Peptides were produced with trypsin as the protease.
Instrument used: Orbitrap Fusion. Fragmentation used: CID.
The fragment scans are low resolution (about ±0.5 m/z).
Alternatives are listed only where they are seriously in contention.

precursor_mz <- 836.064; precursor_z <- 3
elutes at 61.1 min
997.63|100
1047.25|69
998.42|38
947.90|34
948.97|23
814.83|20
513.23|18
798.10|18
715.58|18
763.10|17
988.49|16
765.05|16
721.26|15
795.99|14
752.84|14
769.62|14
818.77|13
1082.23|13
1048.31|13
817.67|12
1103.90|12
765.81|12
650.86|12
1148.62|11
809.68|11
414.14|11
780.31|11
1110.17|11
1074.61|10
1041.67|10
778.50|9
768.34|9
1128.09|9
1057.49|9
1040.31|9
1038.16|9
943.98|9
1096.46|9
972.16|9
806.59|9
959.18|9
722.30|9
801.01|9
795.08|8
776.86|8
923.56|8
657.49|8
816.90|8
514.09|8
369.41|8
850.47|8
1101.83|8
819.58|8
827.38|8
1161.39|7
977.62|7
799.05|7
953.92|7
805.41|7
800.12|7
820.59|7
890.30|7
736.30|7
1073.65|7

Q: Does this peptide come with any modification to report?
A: Yes, the peptide carries oxidation on M17.

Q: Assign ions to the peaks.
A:
- b5, 414.14
- b6, 513.23
- b6 iso1, 514.09
- y10++, 650.86
- y18+++, 736.30
- y6, 780.31
- y14++, 890.30
- y15++, 947.90
- b10, 977.62
- y16++, 997.63
- y8, 1040.31
- y17++, 1047.25
- y18++, 1103.90
- b20++, 1110.17

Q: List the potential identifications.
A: DAGGLVVDSYTKPYPYM[Oxidation]DDDIR, probability 99%

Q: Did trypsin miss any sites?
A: None.

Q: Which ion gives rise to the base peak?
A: mz=997.63; ion=y16++; description=the last 16 residues (VDSYTKPYPYMDDDIR), charge 2+

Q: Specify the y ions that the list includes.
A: y6, y8, y10, y14, y15, y16, y17 and y18.

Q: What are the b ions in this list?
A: b5, b6, b10 and b20.